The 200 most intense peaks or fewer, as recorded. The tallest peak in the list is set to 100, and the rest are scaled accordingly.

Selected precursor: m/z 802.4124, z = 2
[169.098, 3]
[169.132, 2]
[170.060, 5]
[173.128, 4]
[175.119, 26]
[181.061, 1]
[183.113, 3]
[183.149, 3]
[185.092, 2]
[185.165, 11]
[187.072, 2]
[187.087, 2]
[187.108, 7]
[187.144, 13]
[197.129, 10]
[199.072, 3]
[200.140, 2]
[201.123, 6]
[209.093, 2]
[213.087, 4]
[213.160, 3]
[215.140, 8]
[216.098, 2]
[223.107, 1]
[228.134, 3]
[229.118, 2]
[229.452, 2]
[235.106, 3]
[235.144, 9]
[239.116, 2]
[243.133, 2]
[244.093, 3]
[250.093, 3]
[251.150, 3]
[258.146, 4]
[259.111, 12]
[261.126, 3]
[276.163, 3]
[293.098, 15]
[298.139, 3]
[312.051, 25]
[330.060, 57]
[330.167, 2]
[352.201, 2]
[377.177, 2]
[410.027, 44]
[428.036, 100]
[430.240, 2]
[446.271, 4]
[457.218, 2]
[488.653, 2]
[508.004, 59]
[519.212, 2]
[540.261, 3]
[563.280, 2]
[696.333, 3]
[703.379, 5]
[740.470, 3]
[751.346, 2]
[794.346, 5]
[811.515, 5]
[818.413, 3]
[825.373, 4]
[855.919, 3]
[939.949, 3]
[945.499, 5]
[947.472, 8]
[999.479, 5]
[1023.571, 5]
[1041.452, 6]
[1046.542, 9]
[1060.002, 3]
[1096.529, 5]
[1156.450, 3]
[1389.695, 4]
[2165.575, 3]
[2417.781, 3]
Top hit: TLDDLTLENVLSDR
Estimated probability: 90%
Runners-up: none
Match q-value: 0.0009
Interpreted peaks:
175.119 y1
187.144 a2
197.129 b2-18
1046.542 y9
215.140 b2
945.499 y8
703.379 y6
1389.695 y12
540.261 b5-18
330.167 b3
377.177 y3

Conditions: Proteins were digested with trypsin.